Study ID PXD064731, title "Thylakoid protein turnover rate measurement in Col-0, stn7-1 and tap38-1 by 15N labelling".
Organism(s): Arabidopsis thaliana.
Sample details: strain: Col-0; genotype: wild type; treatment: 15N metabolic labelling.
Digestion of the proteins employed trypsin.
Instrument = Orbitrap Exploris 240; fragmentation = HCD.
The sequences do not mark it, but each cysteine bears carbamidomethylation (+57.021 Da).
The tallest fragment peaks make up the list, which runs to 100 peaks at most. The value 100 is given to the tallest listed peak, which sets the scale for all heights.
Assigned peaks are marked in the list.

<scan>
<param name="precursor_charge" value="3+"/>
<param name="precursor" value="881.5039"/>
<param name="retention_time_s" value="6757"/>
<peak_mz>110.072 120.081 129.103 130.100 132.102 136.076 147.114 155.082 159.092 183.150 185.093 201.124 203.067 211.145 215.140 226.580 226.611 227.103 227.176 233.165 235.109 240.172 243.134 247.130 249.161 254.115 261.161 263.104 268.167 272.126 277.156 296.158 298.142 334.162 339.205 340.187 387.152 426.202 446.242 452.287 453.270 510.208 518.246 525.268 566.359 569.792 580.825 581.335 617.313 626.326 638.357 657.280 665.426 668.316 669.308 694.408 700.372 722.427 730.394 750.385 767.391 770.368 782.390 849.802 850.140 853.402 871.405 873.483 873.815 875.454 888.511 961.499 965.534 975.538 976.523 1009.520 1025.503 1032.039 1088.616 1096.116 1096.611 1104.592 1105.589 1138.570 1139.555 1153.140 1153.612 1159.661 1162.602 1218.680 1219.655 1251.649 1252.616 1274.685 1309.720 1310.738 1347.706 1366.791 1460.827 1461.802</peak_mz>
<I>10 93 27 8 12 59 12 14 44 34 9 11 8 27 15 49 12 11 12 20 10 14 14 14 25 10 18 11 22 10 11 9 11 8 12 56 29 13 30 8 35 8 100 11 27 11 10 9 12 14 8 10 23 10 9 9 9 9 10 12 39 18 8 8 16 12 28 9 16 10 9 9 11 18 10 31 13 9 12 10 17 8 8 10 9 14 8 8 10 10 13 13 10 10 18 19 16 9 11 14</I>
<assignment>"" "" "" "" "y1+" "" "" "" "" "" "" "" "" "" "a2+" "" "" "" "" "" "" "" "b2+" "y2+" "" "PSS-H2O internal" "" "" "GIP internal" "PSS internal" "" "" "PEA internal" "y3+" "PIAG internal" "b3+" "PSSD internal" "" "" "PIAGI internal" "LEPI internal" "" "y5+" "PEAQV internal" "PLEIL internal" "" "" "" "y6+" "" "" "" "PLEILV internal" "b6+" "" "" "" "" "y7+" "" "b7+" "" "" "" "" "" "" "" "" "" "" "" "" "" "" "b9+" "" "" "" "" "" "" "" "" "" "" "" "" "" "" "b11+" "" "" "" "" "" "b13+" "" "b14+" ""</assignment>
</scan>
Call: ELPEAQVLEPIAGIPLEILVPSSDI
Reliability: fairly high
Alternatives: none close
Modifications: none; Molecular formula: C121H200N26O39; Monoisotopic mass: 2641.4466 Da; Mass error: +16.4 ppm; Intensity explained: 33%; Backbone bonds with an ion: 14 of 24; Source protein: Metallo-hydrolase/oxidoreductase superfamily protein (T3M22.5, Q9C535); Organism: Arabidopsis thaliana; Precursor neutral mass: 2641.490 Da